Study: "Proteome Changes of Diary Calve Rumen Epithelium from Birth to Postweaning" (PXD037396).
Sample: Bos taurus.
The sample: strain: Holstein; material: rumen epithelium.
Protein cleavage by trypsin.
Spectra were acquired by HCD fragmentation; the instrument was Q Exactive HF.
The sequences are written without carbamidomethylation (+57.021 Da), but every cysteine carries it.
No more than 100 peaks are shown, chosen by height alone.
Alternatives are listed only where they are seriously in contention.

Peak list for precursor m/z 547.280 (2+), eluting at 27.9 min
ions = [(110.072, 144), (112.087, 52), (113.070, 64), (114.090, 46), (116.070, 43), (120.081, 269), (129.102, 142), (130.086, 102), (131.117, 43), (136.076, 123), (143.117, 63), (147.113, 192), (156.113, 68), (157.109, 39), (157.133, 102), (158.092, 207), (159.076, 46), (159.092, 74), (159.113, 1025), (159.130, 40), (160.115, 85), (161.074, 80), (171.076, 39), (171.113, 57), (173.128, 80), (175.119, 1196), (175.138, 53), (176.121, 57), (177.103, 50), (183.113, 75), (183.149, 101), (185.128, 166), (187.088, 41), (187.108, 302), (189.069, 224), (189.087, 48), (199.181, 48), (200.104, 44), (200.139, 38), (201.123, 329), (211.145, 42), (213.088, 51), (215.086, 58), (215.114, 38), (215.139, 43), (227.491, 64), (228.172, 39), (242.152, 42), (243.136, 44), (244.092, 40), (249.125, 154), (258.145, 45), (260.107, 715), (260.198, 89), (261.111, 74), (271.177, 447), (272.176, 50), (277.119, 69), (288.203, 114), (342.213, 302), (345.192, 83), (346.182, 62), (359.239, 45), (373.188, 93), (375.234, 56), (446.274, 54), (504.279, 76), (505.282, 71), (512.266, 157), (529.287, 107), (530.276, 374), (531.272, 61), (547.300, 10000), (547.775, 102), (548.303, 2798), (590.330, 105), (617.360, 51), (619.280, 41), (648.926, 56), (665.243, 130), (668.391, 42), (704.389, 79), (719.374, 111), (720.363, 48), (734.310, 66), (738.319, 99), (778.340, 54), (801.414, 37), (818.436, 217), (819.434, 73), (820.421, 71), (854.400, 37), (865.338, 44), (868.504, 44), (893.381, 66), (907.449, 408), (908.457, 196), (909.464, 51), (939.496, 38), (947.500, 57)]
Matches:
  SVSTEGSWLK - 99%
Calculated mass: 1092.5451 Da | Backbone bonds with an ion: 7 of 9 | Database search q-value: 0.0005 | Precursor neutral mass: 1092.545 Da
Peak labels:
129.102 y1-H2O
130.086 y1-NH3
147.113 y1
159.092 imm(W)
159.113 a2
160.115 a2 iso1
187.108 b2
260.198 y2
446.274 y3
590.330 y5
719.374 y6
820.421 y7
907.449 y8
908.457 y8 iso1
909.464 y8 iso2